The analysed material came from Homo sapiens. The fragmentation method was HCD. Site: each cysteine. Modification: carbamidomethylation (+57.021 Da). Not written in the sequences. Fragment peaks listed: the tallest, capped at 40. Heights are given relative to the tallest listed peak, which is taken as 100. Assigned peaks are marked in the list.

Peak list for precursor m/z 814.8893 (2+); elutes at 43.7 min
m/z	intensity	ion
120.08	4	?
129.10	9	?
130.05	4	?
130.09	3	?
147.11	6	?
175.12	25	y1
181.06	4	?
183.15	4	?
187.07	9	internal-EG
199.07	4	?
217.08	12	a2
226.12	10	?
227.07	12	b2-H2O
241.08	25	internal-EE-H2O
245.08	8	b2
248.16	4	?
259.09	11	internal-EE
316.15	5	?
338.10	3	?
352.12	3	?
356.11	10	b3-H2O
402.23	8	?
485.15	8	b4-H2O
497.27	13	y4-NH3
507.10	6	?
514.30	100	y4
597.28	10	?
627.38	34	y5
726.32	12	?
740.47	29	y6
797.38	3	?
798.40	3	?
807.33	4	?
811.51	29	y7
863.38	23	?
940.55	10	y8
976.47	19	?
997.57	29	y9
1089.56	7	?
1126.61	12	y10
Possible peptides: {"EDEEEGEALLPIER": "99%"}
Molecular formula: C68H109N17O29; Calculated mass: 1627.7577 Da; Precursor error: +3.9 ppm; Share of listed intensity explained: 71%; Source protein: 28S rRNA (cytosine(4447)-C(5))-methyltransferase (NOP2, P46087); Taxon: Homo sapiens